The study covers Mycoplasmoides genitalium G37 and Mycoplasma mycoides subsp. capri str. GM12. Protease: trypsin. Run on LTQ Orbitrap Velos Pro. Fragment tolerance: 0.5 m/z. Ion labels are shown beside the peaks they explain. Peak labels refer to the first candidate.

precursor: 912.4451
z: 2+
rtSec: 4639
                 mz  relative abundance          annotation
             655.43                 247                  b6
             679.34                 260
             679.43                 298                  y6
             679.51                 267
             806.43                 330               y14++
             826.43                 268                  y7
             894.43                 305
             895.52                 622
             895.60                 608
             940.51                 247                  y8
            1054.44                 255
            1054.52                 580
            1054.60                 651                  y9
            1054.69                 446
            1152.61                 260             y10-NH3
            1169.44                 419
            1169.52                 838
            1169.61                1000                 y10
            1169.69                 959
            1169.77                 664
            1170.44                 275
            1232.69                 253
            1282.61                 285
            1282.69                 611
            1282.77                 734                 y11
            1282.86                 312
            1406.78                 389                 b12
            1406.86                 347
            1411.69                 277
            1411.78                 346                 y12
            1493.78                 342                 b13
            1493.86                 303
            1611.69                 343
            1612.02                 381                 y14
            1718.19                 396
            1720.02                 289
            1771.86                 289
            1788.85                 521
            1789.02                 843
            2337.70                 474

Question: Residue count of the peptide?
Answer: A total of 16 residues.

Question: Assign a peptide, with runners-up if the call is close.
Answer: LVAEEIDNNFNFSSPK
P(correct): 0.99